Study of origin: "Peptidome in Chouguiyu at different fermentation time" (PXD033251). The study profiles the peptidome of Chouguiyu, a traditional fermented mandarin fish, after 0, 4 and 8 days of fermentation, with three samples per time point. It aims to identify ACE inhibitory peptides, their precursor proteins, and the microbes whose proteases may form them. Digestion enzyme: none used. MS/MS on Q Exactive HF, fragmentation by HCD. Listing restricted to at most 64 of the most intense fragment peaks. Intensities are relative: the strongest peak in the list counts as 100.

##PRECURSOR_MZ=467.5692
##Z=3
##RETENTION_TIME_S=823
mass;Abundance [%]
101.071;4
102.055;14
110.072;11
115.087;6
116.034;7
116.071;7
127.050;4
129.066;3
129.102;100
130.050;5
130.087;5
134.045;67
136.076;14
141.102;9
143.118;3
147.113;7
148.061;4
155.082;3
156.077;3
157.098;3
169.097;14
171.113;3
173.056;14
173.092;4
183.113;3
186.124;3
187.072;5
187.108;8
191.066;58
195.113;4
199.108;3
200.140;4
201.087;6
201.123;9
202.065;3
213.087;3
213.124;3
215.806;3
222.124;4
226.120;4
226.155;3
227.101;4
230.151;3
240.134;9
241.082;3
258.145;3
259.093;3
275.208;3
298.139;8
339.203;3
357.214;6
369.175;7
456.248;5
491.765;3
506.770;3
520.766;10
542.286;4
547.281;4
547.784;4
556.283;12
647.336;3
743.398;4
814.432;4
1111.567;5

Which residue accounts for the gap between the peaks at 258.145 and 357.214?
It works out to 99.069, which fits valine (V) (residue mass 99.068).

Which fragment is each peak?
102.06 imm(E), 116.03 y1-H2O, 134.05 y1, 173.06 y2-H2O, 191.07 y2, 230.15 a2, 240.13 b2-H2O, 258.15 b2, 298.14 internal-EPA, 339.20 b3-H2O, 357.21 b3, 369.18 internal-PAEA, 456.25 b8++, 520.77 b9++, 547.28 b10-H2O++, 547.78 b10-H2O++ isotope, 556.28 b10++, 743.40 b6, 1111.57 b10

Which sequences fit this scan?
KEVKEEPAEAVGD
Probability: 99%
Other candidates: -

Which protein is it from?
Troponin I (B9VJM2), residues 141 to 153.